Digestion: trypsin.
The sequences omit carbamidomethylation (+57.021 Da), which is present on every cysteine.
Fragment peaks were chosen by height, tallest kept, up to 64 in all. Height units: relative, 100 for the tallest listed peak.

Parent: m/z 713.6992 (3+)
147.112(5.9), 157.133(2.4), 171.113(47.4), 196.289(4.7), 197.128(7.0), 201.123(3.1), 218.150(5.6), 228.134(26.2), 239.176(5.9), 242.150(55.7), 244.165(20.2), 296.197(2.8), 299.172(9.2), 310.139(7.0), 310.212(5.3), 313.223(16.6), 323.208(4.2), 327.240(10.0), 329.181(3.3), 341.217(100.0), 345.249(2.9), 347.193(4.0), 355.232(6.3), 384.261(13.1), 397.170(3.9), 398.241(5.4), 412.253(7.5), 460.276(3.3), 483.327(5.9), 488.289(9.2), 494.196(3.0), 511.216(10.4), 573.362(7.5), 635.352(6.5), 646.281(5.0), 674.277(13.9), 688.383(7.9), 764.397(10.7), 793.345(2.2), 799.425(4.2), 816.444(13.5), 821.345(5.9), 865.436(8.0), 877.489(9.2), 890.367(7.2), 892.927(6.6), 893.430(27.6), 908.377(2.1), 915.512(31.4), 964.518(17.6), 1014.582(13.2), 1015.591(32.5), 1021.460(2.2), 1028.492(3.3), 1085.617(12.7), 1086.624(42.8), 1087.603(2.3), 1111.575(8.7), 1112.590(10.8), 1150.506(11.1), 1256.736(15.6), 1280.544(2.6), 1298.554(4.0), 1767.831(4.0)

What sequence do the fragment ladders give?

The precursor's neutral mass is 2138.076 Da, given m/z 713.6992 and charge 3+.

For the y series, read from the C-terminus and start from water plus a proton (19.018):
y1 147.112: +128.094 = K
y2 244.165: +97.053 = P
y3 341.217: +97.052 = P
y4 488.289: +147.072 = F
y5 635.352: +147.063 = F
y6 764.397: +129.045 = E
y7 877.489: +113.092 = L/I
y8 964.518: +87.029 = S
y9 1111.575: +147.057 = F
Gap from the last y ion to MH+: 1027.51 = an unread stretch

From the N-terminus, the b series, with one proton (1.007) as its origin:
b2 171.113: +170.106 = a gap, perhaps A + V, or G + L/I
b3 242.150: +71.037 = A
b4 355.232: +113.082 = L/I
b(n) 865.436: +510.204 = an unread stretch
b(n) 1028.492: +163.056 = Y

Reading, N- to C-terminus: [170.106]AL[510.204]YFSLEFFPPK (unresolved stretches are given as masses). Leu and Ile weigh the same, so both are written L.

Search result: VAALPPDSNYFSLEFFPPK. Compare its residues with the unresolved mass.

The gap of 170.106 is VA, calculated 170.106.
The gap of 510.204 is PPDSN, calculated 510.207.
The whole peptide comes to 2138.072 Da, against 2138.076 measured.

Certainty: 99%
Explained peaks: {"147.112": "y1", "171.113": "b2", "201.123": "int SL", "242.150": "b3", "244.165": "y2", "310.139": "int PPD", "323.208": "y3-H2O", "327.240": "a4", "341.217": "y3", "355.232": "b4", "397.170": "int PPDS", "488.289": "y4", "511.216": "int PPDSN", "635.352": "y5", "674.277": "int PPDSNY", "764.397": "y6", "865.436": "b9", "877.489": "y7", "892.927": "y15(2+)", "964.518": "y8", "1028.492": "b10", "1111.575": "y9", "1767.831": "y15-NH3"}
Further peaks fit a co-eluting peptide: GIGLAVVQDLLEAK [z=2] - y2 218.150, b3 228.134, y3 347.193, b5 412.253, y4 460.276, y5 573.362, y6 688.383, y7 816.444, y8 915.512, y9 1014.582, y10 1085.617